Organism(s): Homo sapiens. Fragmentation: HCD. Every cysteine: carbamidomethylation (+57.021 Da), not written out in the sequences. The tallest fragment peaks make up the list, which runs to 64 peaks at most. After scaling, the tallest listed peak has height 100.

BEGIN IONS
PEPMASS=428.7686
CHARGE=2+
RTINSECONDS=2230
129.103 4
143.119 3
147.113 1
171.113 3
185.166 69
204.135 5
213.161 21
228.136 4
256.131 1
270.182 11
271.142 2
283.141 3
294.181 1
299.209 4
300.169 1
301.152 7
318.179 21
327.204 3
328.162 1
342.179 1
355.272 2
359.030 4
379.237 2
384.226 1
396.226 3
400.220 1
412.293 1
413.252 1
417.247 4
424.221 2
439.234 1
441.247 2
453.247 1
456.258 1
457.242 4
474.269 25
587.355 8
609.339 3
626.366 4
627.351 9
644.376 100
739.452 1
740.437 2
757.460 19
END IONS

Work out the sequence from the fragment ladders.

Precursor m/z 428.7686 at 2+ works out to 855.523 Da neutral mass.

In the y series, reading runs from the C-terminus and begins at water plus a proton (19.018):
y1 147.113: +128.095 = K
y2 204.135: +57.022 = G
y3 318.179: +114.044 = N
y4 417.247: +99.068 = V
y5 474.269: +57.022 = G
y6 587.355: +113.086 = L/I
y7 644.376: +57.021 = G
y8 757.460: +113.084 = L/I
Delta mass, final y ion to intact peptide (MH+): 99.07 = V

b ions read from the N-terminal end; the starting point is a proton (1.007):
b2 213.161: +212.154 = possibly L/I + V
b3 270.182: +57.021 = G

Calculated mass 855.518 Da; matched peptide VLGLGVNGK. The steps do not tell L from I, so the letters chosen there are not shown by the ladders.

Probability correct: 99%
Assigned peaks:
  129.103 y1-H2O
  143.119 int LG-CO
  147.113 y1
  171.113 int LG
  185.166 a2
  204.135 y2
  213.161 b2
  228.136 int GLG
  270.182 b3
  271.142 int GVN
  294.181 y6²⁺
  300.169 y3-H2O
  301.152 y3-NH3
  318.179 y3
  327.204 int GLGV
  328.162 int GVNG
  379.237 y8²⁺
  384.226 int LGVN
  400.220 y4-NH3
  417.247 y4
  457.242 y5-NH3
  474.269 y5
  587.355 y6
  627.351 y7-NH3
  644.376 y7
  740.437 y8-NH3
  757.460 y8